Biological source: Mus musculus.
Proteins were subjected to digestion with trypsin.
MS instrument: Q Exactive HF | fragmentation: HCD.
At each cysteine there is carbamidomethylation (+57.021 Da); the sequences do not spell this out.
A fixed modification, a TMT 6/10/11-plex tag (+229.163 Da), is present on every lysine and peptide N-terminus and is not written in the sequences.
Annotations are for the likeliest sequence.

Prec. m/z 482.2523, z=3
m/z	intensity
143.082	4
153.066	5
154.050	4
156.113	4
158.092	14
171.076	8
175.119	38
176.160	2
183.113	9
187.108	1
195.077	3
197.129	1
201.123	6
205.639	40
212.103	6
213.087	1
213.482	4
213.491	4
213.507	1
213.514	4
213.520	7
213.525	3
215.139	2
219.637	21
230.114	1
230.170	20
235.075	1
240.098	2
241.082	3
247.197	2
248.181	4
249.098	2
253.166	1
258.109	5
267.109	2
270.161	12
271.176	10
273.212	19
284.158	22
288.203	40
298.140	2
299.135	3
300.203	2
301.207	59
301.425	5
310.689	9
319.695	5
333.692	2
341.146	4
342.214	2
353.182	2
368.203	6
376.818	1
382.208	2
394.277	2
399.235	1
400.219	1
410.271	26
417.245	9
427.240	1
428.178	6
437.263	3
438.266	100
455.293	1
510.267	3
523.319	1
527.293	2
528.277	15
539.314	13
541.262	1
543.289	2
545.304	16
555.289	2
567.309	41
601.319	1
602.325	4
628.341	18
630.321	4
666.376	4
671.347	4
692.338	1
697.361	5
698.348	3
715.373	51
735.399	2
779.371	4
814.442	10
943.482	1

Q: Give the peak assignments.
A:
y1	175.119
y2	288.203
y3	417.245
y4	545.304
y5	692.338
y6	779.371
b1	301.207
b2	438.266
b2++	219.637
b3	567.309
b3++	284.158
b4	666.376
b4++	333.692
y1-NH3	158.092
y2-NH3	271.176
y3-H2O	399.235
y3-NH3	400.219
y4-H2O	527.293
y4-NH3	528.277
y5-CH4SO	628.341
y6-CH4SO	715.373
y7-CH4SO	814.442
y8-CH4SO	943.482
b5-H2O	735.399
b5-H2O++	368.203
a1	273.212
a2	410.271
a3	539.314
VS internal	187.108
QE-CO internal	230.114
SM(+15.99) internal	235.075
QE-H2O internal	240.098
HE-H2O internal	249.098
QE internal	258.109
HE internal	267.109
intact tag	230.170

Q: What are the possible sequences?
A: AHEVSM(+15.99)QELR (prob. 0.99)